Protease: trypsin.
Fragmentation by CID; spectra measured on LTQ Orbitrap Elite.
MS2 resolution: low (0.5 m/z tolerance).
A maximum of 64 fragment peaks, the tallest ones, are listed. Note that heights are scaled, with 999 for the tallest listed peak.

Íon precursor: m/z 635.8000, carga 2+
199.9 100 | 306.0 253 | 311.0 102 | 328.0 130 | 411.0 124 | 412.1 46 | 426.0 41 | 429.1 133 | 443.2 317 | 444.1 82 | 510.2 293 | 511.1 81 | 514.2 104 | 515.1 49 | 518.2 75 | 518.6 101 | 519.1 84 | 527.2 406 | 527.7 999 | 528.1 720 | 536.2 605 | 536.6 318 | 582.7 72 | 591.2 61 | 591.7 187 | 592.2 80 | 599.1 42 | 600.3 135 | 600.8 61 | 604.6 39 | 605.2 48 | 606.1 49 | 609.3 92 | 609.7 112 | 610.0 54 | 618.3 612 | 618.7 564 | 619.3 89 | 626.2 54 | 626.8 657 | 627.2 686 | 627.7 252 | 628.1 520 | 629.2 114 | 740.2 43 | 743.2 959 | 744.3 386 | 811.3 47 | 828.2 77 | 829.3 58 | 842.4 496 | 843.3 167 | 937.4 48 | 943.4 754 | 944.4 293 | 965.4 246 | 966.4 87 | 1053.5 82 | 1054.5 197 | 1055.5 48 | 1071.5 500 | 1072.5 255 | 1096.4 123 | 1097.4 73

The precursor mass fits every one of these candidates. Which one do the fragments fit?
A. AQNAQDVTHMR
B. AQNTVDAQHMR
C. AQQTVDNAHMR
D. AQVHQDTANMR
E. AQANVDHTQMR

C, which is AQQTVDNAHMR.

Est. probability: 99%
Annotation:
y6 743.2
y8 943.4
b5 528.1
p-H2O²⁺ 626.8
y9²⁺ 536.2
y9 1071.5
y7 842.4
y6+i 744.3
y3 443.2
b5-H2O 510.2
y8+i 944.4
y9+i 1072.5
y2 306.0
b9 965.4
y9-NH3 1054.5
y7+i 843.3
y10²⁺ 600.3
b4 429.1
b3 328.0
b4-H2O 411.0
b10 1096.4
y4 514.2
b3-NH3 311.0
b2 199.9
b9+i 966.4
y9-H2O 1053.5
y3+i 444.1
b5-H2O+i 511.1
b8 828.2
b10+i 1097.4
y10-H2O²⁺ 591.2
b6-NH3 626.2
y4+i 515.1
y9-NH3+i 1055.5
a9 937.4
b8-NH3 811.3
b7-NH3 740.2
y3-NH3 426.0